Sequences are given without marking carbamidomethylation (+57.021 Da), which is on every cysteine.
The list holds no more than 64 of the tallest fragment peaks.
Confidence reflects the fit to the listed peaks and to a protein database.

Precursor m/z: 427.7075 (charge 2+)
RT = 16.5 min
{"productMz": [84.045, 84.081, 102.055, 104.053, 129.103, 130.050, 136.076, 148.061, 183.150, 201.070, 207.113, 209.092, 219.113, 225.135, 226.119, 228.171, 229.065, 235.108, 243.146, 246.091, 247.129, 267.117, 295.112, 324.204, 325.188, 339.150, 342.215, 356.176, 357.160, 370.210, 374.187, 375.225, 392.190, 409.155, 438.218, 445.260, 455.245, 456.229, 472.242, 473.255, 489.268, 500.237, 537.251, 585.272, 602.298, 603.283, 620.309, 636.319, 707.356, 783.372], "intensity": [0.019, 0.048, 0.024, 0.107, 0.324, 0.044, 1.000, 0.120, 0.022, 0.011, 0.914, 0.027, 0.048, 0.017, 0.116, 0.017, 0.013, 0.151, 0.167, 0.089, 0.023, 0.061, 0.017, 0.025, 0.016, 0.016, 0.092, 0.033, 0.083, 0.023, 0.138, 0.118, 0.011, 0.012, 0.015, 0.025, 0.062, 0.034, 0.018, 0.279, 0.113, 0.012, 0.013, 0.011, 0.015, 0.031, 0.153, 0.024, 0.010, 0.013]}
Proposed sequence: AYMNKVE, probability 99%
Calculated monoisotopic mass: 853.4004 Da | Explained intensity: 80% | Bond coverage: 6 of 6 | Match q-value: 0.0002 | Observed mass: 853.400 Da | Order not shown by the fragments: none
Peak annotations: {"84.045": "E-H2O immonium", "84.081": "K-NH3 immonium", "102.055": "E immonium", "104.053": "M immonium", "130.050": "y1-H2O", "136.076": "Y immonium", "148.061": "y1", "207.113": "a2", "228.171": "int(KV)", "235.108": "b2", "243.146": "int(NK)", "246.091": "int(MN)", "247.129": "y2", "267.117": "int(YM-CO)", "295.112": "int(YM)", "342.215": "int(NKV)", "374.187": "int(MNK)", "375.225": "y3", "392.190": "y6++", "409.155": "int(YMN)", "472.242": "y4-NH3", "473.255": "int(MNKV)", "489.268": "y4", "537.251": "int(YMNK)", "602.298": "y5-H2O", "603.283": "y5-NH3", "620.309": "y5", "707.356": "b6", "783.372": "y6"}

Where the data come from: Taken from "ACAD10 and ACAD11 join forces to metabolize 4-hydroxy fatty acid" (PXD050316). The analysed material came from Homo sapiens. Experimental condition: material: cell lysate affinity pull-down; extract: anti-HA pull-down. Digestion: Glu-C. Setup: Orbitrap Fusion Lumos, HCD.